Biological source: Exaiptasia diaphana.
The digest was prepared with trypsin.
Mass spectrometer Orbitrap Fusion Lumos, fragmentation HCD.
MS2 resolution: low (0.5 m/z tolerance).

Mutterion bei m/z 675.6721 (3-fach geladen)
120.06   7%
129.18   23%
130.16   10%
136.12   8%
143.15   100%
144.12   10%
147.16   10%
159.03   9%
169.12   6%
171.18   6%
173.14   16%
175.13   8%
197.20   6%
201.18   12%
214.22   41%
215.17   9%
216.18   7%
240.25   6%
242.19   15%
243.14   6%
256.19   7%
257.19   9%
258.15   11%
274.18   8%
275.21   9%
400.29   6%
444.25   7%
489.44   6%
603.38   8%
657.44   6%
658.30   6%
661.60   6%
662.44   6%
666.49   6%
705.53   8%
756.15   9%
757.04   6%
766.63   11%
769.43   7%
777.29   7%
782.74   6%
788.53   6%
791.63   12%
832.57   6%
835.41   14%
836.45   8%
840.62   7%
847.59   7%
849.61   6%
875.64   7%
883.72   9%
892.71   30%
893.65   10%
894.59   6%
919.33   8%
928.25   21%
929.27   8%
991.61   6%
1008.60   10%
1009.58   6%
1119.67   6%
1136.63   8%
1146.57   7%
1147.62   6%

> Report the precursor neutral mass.
The expression (m/z − 1.00728) × 3 evaluates to 2023.994 Da.

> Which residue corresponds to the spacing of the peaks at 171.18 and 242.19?
They sit 71.01 apart, and that matches alanine (A) (residue mass 71.04).

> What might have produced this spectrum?
(cam)-LASDATSWQNKYNTLQK, probability 0.85

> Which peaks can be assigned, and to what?
- y1-H2O+, 129.18
- immonium Y, 136.12
- a1+, 143.15
- y1+, 147.16
- immonium W, 159.03
- b1+, 171.18
- a2+, 214.22
- b2+, 242.19
- y2-H2O+, 257.19
- y2-NH3+ or b5++, 258.15
- y2+, 275.21
- b4+, 444.25
- y4+, 489.44
- y5+, 603.38
- y11++, 705.53
- y12++, 756.15
- y6+, 766.63
- y13++, 791.63
- y15++, 892.71
- y16++, 928.25
- y8+, 1008.60
- y8+ isotope, 1009.58
- y9+, 1136.63